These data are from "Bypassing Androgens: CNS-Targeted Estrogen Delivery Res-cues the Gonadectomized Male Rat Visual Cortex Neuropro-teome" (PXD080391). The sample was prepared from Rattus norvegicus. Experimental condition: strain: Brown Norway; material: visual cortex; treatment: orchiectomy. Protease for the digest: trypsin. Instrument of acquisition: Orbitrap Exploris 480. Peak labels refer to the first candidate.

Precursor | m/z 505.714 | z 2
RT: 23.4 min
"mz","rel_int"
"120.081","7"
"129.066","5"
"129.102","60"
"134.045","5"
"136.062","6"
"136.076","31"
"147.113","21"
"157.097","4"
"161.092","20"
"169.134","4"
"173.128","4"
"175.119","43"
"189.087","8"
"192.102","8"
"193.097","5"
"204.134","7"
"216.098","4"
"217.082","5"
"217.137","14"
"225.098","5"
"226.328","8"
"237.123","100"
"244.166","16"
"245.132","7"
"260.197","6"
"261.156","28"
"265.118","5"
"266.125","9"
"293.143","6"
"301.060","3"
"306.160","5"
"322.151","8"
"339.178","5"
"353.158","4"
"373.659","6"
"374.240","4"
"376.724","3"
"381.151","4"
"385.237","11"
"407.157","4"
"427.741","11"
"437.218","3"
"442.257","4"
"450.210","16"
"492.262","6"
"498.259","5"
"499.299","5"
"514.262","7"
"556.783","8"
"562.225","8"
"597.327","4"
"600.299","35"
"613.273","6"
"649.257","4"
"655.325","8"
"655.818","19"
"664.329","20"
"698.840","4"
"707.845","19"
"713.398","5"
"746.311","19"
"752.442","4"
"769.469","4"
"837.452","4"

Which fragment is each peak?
{"134.045": "y1", "136.076": "immonium Y", "237.123": "a2", "265.118": "b2", "322.151": "internal PSH", "353.158": "internal SHQ", "373.659": "y6++", "407.157": "y3-H2O", "450.210": "internal PSHQ", "562.225": "y4", "613.273": "internal PSHQY", "649.257": "y5", "746.311": "y6"}

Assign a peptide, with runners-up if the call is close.
TYPSHQYD (confident)

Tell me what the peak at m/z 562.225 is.
The identity of the m/z 562.225 peak is y4: the last 4 residues (HQYD), charge 1+.